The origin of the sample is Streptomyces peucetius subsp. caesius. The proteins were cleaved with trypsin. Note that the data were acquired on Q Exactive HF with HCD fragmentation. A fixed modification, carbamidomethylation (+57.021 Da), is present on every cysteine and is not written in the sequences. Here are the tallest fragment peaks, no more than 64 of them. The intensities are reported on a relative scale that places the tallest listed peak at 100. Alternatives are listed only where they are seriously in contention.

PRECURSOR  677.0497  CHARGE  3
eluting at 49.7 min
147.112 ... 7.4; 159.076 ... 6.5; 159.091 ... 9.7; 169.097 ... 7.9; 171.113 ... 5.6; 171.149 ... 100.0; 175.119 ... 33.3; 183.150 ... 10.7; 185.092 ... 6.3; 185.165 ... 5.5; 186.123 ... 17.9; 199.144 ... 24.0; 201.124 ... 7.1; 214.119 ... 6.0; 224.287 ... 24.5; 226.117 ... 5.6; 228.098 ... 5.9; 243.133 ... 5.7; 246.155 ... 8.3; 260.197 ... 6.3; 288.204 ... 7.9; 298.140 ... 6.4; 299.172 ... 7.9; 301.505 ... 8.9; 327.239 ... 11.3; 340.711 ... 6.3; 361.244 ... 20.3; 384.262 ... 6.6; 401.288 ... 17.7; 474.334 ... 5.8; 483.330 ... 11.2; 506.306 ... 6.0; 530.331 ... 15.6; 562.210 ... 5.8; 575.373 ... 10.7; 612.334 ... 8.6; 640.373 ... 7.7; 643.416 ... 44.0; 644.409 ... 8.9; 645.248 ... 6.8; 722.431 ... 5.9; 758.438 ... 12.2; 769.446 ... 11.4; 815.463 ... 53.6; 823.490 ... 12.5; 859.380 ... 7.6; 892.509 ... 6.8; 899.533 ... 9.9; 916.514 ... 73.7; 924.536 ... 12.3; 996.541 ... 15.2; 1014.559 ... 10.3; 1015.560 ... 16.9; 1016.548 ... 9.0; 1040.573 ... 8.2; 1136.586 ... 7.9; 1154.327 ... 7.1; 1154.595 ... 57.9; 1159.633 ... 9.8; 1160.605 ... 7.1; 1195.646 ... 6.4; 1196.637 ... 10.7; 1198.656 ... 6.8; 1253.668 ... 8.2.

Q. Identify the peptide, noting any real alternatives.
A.
- KVVGVNTATGSVTGDLEILR - confident

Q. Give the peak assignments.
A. 175.119 y1+; 288.204 y2+; 327.239 b3+; 340.711 b7-H2O++; 384.262 b4+; 401.288 y3+; 483.330 b5+; 530.331 y4+; 643.416 y5+; 758.438 y6+; 815.463 y7+; 916.514 y8+; 996.541 b11-H2O+; 1014.559 b11+; 1159.633 y11+
Probably mixed in: VVDDTTFTITLK [z=2] - 147.112 y1+; 199.144 b2+; 260.197 y2+; 361.244 y3+; 575.373 y5+; 823.490 y7+; 924.536 y8+; 1154.595 y10+; 1253.668 y11+